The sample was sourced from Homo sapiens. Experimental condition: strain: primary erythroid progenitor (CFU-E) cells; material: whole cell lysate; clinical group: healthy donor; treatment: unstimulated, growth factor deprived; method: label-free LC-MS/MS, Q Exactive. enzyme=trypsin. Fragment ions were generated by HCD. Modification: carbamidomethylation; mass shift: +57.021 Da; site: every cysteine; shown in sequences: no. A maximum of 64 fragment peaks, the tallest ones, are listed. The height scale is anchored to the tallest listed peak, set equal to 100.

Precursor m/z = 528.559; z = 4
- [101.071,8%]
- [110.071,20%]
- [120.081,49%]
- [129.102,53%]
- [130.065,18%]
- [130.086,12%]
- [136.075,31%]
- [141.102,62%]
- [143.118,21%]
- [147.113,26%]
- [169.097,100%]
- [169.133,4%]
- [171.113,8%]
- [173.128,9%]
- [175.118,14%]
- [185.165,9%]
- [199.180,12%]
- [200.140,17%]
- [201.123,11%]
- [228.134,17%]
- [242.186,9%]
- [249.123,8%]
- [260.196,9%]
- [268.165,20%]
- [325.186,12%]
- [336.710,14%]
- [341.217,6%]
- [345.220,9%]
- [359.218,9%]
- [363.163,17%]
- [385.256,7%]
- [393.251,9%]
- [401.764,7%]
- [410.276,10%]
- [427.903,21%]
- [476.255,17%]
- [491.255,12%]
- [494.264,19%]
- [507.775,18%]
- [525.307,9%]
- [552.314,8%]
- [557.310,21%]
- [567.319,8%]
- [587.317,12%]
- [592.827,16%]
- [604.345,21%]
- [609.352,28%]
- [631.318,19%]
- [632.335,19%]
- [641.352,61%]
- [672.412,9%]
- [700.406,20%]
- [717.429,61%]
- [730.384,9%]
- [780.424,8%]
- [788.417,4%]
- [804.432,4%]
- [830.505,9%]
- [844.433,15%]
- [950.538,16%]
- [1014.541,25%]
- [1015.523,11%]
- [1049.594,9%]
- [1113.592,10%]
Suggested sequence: LKTFNLIPAVGLNVHSM[Oxidation]LK
Confidence: 99%
Not ruled out: none found
Modified residues: oxidation on M17
Formula: C97H163N25O25S
Intensity explained: 77%
Cleavages seen: 13 of 18
Source protein: Large ribosomal subunit protein uL4m (MRPL4, Q9BYD3)
Organism: Homo sapiens
Ion assignments: internal-PA 169.10; internal-PA-CO 141.10; y12++ 641.35; b6 717.43; y1-H2O 129.10; immonium F 120.08; y12-CH4SO++ 609.35; y1 147.11; y9 1014.54; b5 604.35; y10++ 557.31; y12+++ 427.90; internal-AV-CO 143.12; immonium H 110.07; internal-PAV 268.17; b6-NH3 700.41; y4 494.26; y5 631.32; y9++ 507.78; internal-NL-CO 200.14; internal-NL 228.13; internal-TFN 363.16; y4-H2O 476.26; y9-CH4SO 950.54; y11++ 592.83; y7 844.43; y1-NH3 130.09; b5-NH3 587.32; internal-PAVG 325.19; b6++ 359.22; b2 242.19; y6 730.38; b7 830.51; y10-CH4SO++ 525.31; y2 260.20; internal-TF 249.12; internal-AV 171.11; internal-PAVGLN 552.31; internal-NLI 341.22